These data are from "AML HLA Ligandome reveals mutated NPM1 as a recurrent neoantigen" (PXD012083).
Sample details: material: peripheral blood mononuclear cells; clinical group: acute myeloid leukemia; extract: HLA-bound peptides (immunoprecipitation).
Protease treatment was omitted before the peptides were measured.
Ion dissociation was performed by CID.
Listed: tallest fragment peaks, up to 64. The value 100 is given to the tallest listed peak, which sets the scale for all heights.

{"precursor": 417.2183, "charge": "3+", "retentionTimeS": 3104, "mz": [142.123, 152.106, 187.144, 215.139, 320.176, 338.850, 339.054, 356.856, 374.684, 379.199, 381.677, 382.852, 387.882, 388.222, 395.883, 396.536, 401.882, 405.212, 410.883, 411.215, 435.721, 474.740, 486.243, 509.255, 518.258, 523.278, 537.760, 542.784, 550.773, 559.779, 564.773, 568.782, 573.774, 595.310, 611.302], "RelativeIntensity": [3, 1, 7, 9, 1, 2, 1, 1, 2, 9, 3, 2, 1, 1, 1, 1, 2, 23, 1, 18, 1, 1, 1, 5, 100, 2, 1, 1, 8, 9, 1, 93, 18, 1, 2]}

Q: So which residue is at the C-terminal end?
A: It is phenylalanine (F).

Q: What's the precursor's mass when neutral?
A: 1248.633 Da, the result of (m/z minus 1.00728) times 3.

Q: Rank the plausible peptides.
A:
#1 ITSSIHSKETF	very high

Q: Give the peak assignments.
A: {"187.14": "a2", "215.14": "b2", "320.18": "b6(2+)", "374.68": "y6(2+)", "411.22": "precursor-H2O(3+)", "474.74": "y8(2+)", "509.26": "y9-H2O(2+)", "518.26": "y9(2+)", "542.78": "b10(2+)", "559.78": "y10-H2O(2+)", "568.78": "y10(2+)", "611.30": "y5"}

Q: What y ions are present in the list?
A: y5, y6, y8, y9 and y10.

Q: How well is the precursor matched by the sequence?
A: Error -1.6 ppm vs. calculated m/z 417.2189.